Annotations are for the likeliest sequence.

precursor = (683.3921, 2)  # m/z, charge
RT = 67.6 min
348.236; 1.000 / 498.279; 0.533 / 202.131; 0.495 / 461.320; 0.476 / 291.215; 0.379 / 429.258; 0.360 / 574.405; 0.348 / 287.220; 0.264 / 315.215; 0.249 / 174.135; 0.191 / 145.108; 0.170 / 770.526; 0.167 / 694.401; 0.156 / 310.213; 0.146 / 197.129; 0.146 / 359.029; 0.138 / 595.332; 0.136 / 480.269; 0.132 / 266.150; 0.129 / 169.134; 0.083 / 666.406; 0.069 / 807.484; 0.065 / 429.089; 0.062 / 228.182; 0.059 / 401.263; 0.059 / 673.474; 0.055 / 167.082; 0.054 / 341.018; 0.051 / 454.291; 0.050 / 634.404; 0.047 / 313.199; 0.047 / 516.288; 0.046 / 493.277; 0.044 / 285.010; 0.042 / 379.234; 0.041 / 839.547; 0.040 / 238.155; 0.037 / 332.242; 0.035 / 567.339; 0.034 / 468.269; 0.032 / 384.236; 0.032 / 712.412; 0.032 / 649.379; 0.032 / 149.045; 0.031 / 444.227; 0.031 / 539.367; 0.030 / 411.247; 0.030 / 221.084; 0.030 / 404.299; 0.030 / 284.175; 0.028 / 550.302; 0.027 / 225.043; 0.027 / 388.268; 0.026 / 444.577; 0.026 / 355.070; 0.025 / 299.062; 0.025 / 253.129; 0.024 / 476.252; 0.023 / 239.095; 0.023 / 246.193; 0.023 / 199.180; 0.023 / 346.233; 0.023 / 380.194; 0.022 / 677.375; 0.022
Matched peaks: y1 (291.215); y2 (348.236); y3 (461.320); y4 (574.405); y5 (673.474); y6 (770.526); b1 (202.131); b2 (315.215); b3 (429.258); y7-H3PO4 (839.547); b3-H2O (411.247); b4-H3PO4 (498.279); b5-H3PO4 (595.332); b6-H3PO4 (694.401); b7-H3PO4 (807.484); a1 (174.135); a2 (287.220); a3 (401.263); precursor-H3PO4(2+) (634.404); internal-PV-CO (169.134); internal-PV (197.129); internal-PVL (310.213); cleaved tag (145.108)
Proposed sequence: (itraq4)-GLNS(ph)PVLIGK(itraq4) (99%)
Molecular formula: C53[13C]6H105N14[15N]2O18P
Precursor mass error: +1.8 ppm
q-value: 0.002
Order not fixed by the main ion series: none

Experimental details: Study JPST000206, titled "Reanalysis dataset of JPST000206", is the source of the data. Sampled organism(s): Homo sapiens. Sample details: strain: HCT116; material: cells; extract: IMAC phosphopeptide enrichment; itraq mix: metastatic clone (116, 117) and non-metastatic parent clone (114, 115). The proteins underwent trypsin digestion. Source instrument: LTQ Orbitrap Velos.